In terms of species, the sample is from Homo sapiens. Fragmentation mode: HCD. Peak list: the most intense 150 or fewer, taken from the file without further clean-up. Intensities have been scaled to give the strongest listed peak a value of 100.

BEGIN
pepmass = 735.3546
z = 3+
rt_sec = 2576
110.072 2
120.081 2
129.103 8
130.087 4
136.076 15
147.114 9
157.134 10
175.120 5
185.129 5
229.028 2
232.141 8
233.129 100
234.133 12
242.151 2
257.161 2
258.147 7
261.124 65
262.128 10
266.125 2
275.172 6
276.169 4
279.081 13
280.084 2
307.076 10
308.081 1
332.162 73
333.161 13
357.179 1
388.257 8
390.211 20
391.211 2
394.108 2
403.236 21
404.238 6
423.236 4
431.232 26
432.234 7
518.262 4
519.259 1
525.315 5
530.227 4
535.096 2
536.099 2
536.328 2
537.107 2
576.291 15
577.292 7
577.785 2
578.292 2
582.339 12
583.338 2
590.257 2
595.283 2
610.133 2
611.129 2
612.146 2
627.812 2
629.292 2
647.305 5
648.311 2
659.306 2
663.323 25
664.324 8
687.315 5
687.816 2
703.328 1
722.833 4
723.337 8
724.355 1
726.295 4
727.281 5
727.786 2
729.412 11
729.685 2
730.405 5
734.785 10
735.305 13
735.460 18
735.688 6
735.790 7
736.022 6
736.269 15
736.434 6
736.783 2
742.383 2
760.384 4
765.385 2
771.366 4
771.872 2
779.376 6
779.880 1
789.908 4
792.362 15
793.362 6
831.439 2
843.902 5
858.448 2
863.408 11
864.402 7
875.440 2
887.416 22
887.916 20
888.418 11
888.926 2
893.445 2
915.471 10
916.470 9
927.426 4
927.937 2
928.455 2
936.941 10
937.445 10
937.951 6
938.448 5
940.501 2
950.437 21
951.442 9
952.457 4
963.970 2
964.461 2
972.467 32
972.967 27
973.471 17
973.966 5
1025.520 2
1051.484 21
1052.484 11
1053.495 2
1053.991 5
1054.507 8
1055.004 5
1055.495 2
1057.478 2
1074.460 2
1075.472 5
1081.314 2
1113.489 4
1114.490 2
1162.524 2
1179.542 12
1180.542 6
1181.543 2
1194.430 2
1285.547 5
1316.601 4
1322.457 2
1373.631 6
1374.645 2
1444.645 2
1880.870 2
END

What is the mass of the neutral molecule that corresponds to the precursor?
A neutral mass of 2203.042 Da follows from (m/z − 1.00728) × 3.

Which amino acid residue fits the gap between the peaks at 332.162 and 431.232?
Measured gap 99.070 versus residue mass 99.068: a match to valine (V).

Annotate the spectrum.
y(1) +R	175.120
y(2) +G	232.141
y(4) +GT	390.211
y(5) +W	576.291
y(6) +S	663.323
y(7) +E	792.362
y(8) +A	863.408
y(9) +S	950.437
y(10) +T	1051.484
y(11) +Q	1179.542
y(12) +H	1316.601
y(13) +G	1373.631
y(13)++	687.315
y(14) +A	1444.645
y(14)++	722.833
y(15)++ +L	779.376
y(16)++ +E	843.902
y(17)++ +S	887.416
y(18)++ +V	936.941
y(19)++ +A	972.467
y(20)++ +Y	1053.991
b(2) +PY	261.124
b(3) +A	332.162
b(4) +V	431.232
b(5) +S	518.262
b(6) +E	647.305
b(7) +L	760.384
b(10) +AGH	1025.520
b(12)++ +QT	627.812
b(15)++ +SAE	771.366
y(11)-NH3	1162.524
b(6)-H2O	629.292
b(7)-H2O	742.383
b(18)-H2O++	927.426
a(2)	233.129
a(4)	403.236
prec-NH3+++	729.685
internal LA-CO	157.134
internal LA	185.129
internal LAG	242.151
internal AVS	258.147
internal HQ	266.125
imm. H	110.072
imm. Y	136.076
a(2) iso1	234.133
b(2) iso1	262.128
y(4) iso1	391.211
a(4) iso1	404.238
b(4) iso1	432.234
y(5) iso1	577.292
y(5) iso2	578.292
b(6) iso1	648.311
y(6) iso1	664.324
y(13)++ iso1	687.816
b(15)++ iso1	771.872
y(15)++ iso1	779.880
y(7) iso1	793.362
y(17)++ iso1	887.916
y(17)++ iso2	888.418
y(17)++ iso3	888.926
y(18)++ iso1	937.445
y(18)++ iso2	937.951
y(18)++ iso3	938.448
y(9) iso1	951.442
y(19)++ iso1	972.967
y(19)++ iso2	973.471
y(19)++ iso3	973.966
y(10) iso1	1052.484
y(10) iso2	1053.495
y(11) iso1	1180.542
y(11) iso2	1181.543
y(13) iso1	1374.645

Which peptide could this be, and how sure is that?
PYAVSELAGHQTSAESWGTGR
Estimated probability: 99%

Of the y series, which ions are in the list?
y1, y2, y4, y5, y6, y7, y8, y9, y10, y11, y12, y13, y14, y15, y16, y17, y18, y19 and y20.

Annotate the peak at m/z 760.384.
Peak at m/z 760.384, assigned b(7): the first 7 residues (PYAVSEL), charge 1+.

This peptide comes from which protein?
Large ribosomal subunit protein uL4 (RPL4, P36578), residues 51 to 71.